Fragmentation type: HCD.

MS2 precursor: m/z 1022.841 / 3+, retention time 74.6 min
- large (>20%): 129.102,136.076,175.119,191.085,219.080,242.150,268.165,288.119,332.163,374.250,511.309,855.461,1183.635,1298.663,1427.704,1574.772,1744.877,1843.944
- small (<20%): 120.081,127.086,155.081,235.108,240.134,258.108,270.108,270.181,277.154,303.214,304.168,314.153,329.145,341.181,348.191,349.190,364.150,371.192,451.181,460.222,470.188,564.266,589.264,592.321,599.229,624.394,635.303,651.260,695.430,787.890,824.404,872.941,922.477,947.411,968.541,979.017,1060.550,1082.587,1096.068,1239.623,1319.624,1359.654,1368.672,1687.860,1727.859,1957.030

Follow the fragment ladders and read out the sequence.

Precursor m/z = 1022.841, charge = 3+, neutral mass = 3065.501 Da.

y ions read from the C-terminal end; the starting point is water plus a proton (19.018):
y1 175.119: +156.101 = R
y2 303.214: +128.095 = K
y3 374.250: +71.036 = A
y4 511.309: +137.059 = H
y5 624.394: +113.085 = L/I
y6 695.430: +71.036 = A
y7 855.461: +160.031 = C(+57.02)
y8 968.541: +113.080 = L/I
y9 1082.587: +114.046 = N
y10 1183.635: +101.048 = T
y11 1298.663: +115.028 = D
y12 1427.704: +129.041 = E
y13 1574.772: +147.068 = F
y14 1687.860: +113.088 = L/I
y15 1744.877: +57.017 = G
y16 1843.944: +99.067 = V
y17 1957.030: +113.086 = L/I
How far from the last y ion to MH+? 1109.48 = unidentified residues

From a start of one proton (1.007), the b ions read from the N-terminal end:
b2 219.080: +218.073 = possibly A + M(+15.99), or M + S (order not shown)
b3 332.163: +113.083 = L/I
b4 460.222: +128.059 = Q
b5 589.264: +129.042 = E
b? 947.411: +358.147 = unidentified residues

Across the two ladders, b 947.411 to the complement of y 1957.030: 163.07 = Y

The steps fix {218.073}LQE{358.147}YLVGLFEDTNLC[Carbamidomethyl]ALHAKR, where a mass stands for residues that they leave open. Leu and Ile weigh the same, so both are written L.

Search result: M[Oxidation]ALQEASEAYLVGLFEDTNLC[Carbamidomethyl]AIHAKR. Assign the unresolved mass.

- M[Oxidation]A: calculated 218.073, observed 218.073
- ASEA: calculated 358.149, observed 358.147
Peptide mass: 3065.495 Da (calculated).

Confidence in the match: confident
Ions assigned: 219.080 b2+, 332.163 b3+, 1744.877 y15+, 1574.772 y13+, 191.085 a2+, 511.309 y4+, 1183.635 y10+, 1427.704 y12+, 175.119 y1+, 1843.944 y16+, 855.461 y7+, 268.165 b3-CH4SO+, 1298.663 y11+, 374.250 y3+, 136.076 imm Y, 242.150 internal LQ, 288.119 internal EAS, 258.108 internal QE, 872.941 y15++, 922.477 y16++, 303.214 y2+, 624.394 y5+, 120.081 imm F, 695.430 y6+, 1687.860 y14+, 968.541 y8+, 460.222 b4+, 329.145 internal QEA, 1082.587 y9+, 589.264 b5+, 1060.550 y18++, 787.890 y13++, 304.168 a3+, 1957.030 y17+, 979.017 y17++, 314.153 b3-H2O+, 947.411 b9+, 155.081 b2-CH4SO+, 270.181 internal LVG, 235.108 internal AY, 1239.623 y22++, 451.181 internal SEAY, 371.192 internal LQE, 1359.654 y24-NH3++, 348.191 internal AYL, 270.108 internal EAS-H2O, 1096.068 y19++, 364.150 internal EAY, 277.154 internal YL, 592.321 y10++, 1727.859 y15-NH3+